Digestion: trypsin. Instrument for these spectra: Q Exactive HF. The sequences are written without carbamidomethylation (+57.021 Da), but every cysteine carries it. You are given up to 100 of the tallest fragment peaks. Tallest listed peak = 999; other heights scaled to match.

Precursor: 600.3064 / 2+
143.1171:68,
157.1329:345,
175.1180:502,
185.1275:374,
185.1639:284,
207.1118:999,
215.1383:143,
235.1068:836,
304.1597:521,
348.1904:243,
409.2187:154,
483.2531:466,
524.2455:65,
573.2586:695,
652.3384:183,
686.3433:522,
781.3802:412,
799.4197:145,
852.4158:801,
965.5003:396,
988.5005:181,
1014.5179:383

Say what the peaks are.
y1 +R	175.1180
y3 +FS	409.2187
y4 +D	524.2455
y5 +K	652.3384
y6 +E	781.3802
y7 +A	852.4158
y8 +L	965.5003
y8++	483.2531
b2 +SF	235.1068
b3 +L	348.1904
a2	207.1118
internal-LA-CO	157.1329
internal-LA	185.1275

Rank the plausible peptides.
1. SFLAEKDFSR (prob. 99%)

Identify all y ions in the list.
y1, y3, y4, y5, y6, y7 and y8.

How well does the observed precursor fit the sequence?
Using the theoretical m/z of 600.3064, one obtains an error of 0.0 ppm.